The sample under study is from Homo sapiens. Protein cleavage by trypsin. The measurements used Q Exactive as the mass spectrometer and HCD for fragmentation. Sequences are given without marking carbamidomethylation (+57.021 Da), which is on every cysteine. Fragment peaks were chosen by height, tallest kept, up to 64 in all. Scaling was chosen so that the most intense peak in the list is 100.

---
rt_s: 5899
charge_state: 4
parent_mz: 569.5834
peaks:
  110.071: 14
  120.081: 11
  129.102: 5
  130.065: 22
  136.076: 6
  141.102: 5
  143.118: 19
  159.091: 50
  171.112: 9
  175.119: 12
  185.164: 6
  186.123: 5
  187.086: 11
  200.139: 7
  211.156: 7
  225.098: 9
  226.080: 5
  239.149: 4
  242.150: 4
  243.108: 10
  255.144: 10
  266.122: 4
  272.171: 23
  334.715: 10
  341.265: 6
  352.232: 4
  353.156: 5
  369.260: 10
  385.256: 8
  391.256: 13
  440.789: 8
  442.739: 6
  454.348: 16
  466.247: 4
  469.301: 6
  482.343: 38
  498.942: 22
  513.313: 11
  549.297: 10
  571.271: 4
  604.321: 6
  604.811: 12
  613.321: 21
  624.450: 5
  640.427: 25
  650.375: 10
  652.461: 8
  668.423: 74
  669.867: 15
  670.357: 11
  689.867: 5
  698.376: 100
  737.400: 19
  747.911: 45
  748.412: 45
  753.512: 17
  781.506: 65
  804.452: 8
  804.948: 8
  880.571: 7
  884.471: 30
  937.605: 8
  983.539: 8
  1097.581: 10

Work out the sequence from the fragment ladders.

The precursor m/z of 569.5834 at charge 4+ translates to a neutral mass of 2274.304 Da.

y series, C-terminal end first, starting from the mass of water plus a proton (19.018):
y1 175.119: +156.101 = R
y2 272.171: +97.052 = P
y3 385.256: +113.085 = L/I
y4 513.313: +128.057 = Q
y5 650.375: +137.062 = H
y6 737.400: +87.025 = S
y7 884.471: +147.071 = F
y8 983.539: +99.068 = V
y9 1097.581: +114.042 = N
Whole peptide (MH+) minus the last y ion: 1177.73 = residues left unassigned

b series (read from the N-terminus; start 1.007, a proton):
b ion 369.260: +368.253 = residues left unassigned
b ion 482.343: +113.083 = L/I
b ion 668.423: +186.080 = W
b ion 781.506: +113.083 = L/I
b ion 880.571: +99.065 = V

b 880.571 plus y 1097.581 differs from the neutral mass plus two protons by 298.17 = residues left unassigned

That gives <368.253>LWLV<298.17>NVFSHQLPR; these steps do not settle the rest. Mass does not tell L from I, so L stands for either.

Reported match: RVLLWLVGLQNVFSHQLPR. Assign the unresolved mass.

368.253 = RVL (calculated 368.254)
298.17 = GLQ (calculated 298.164)
The whole peptide comes to 2274.311 Da, against 2274.304 measured.

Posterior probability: 99%
Fragment ions: 110.071 -> imm. H; 120.081 -> b(2)-NH3^2+; 143.118 -> GL-CO internal; 159.091 -> imm. W; 171.112 -> GL internal; 175.119 -> y(1); 225.098 -> SH internal; 239.149 -> b(2)-NH3; 242.150 -> LQ internal; 243.108 -> QN internal; 255.144 -> y(2)-NH3; 266.122 -> HQ internal; 272.171 -> y(2); 334.715 -> b(5)^2+; 341.265 -> a(3); 352.232 -> b(3)-NH3; 353.156 -> SHQ internal; 369.260 -> b(3); 385.256 -> y(3); 391.256 -> b(6)^2+; 440.789 -> b(7)^2+; 442.739 -> y(7)^2+; 454.348 -> a(4); 469.301 -> b(8)^2+; 482.343 -> b(4); 498.942 -> y(13)^3+; 513.313 -> y(4); 549.297 -> y(9)^2+; 604.321 -> y(10)-H2O^2+; 604.811 -> y(10)-NH3^2+; 613.321 -> y(10)^2+; 640.427 -> a(5); 650.375 -> y(5); 668.423 -> b(5); 669.867 -> y(11)^2+; 689.867 -> y(12)-NH3^2+; 698.376 -> y(12)^2+; 737.400 -> y(6); 747.911 -> y(13)^2+; 748.412 -> y(13)^2+ M+1; 753.512 -> a(6); 781.506 -> b(6); 804.452 -> y(14)^2+; 804.948 -> y(14)^2+ M+1; 880.571 -> b(7); 884.471 -> y(7); 983.539 -> y(8); 1097.581 -> y(9)